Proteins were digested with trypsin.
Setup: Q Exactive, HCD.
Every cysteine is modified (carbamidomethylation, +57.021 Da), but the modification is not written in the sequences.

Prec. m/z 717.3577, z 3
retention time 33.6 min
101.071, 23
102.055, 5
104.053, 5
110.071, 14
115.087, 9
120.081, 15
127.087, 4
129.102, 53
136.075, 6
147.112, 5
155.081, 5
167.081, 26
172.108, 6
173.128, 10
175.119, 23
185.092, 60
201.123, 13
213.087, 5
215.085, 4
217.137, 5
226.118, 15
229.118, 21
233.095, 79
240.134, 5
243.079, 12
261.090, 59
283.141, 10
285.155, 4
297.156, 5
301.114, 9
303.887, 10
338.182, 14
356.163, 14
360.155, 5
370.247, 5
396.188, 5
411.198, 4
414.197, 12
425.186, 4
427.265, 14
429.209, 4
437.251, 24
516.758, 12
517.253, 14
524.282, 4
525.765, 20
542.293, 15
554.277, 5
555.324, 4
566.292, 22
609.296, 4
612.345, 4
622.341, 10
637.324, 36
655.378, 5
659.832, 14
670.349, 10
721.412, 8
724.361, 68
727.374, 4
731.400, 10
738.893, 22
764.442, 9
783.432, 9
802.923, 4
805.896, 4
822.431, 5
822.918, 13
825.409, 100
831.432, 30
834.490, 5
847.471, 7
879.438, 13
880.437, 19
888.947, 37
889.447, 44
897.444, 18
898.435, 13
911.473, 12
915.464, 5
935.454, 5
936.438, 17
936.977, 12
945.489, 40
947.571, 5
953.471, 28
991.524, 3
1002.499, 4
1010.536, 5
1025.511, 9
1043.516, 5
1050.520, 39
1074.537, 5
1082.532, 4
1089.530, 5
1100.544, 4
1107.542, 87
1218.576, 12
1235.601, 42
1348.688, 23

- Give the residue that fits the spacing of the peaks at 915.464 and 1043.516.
  It works out to 128.052, which fits glutamine (Q) (residue mass 128.059).

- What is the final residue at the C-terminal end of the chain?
  Residue: arginine (R).

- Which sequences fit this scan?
  EMLN(+0.98)GQKLQGPQTSAEVYR
Confidence in the match: confident, 99%
Could also be: n/a

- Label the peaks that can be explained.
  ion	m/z
imm Q	101.071
a1	102.055
imm M	104.053
int GP-CO	127.087
imm Y	136.075
int GP	155.081
y1	175.119
int LN(+0.98)-CO	201.123
int PQ	226.118
int LN(+0.98)	229.118
a2	233.095
b2-H2O	243.079
b2	261.090
int QGP	283.141
int N(+0.98)GQ	301.114
y2	338.182
b3-H2O	356.163
int QKL	370.247
int QGPQ	411.198
int LN(+0.98)GQ	414.197
int GQKL	427.265
int N(+0.98)GQK	429.209
y3	437.251
y9-H2O++	516.758
y9-NH3++	517.253
y9++	525.765
y10++	554.277
y4	566.292
y11-H2O++	609.296
y5	637.324
y6	724.361
y13++	738.893
y14++	802.923
y15-H2O++	822.431
y15-NH3++	822.918
y7	825.409
y15++	831.432
y16-NH3++	880.437
y16++	888.947
y16++ isotope	889.447
b8-H2O	897.444
b8-NH3	898.435
b8	915.464
y8-H2O	935.454
y8-NH3	936.438
y17-NH3++	936.977
y17++	945.489
y8	953.471
y18-NH3++	1002.499
b9-H2O	1025.511
b9	1043.516
y9	1050.520
b10-H2O	1082.532
y10-H2O	1089.530
b10	1100.544
y10	1107.542
y11-NH3	1218.576
y11	1235.601
y12	1348.688

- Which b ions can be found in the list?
  b2, b8, b9 and b10.

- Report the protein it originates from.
  Glycerol-3-phosphate dehydrogenase 1-like protein (GPD1L, Q8N335), residues 292 to 310.

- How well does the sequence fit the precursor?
  +1.8 ppm, based on a calculated m/z of 717.3564.

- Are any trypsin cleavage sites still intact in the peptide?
  n = 1; after K7.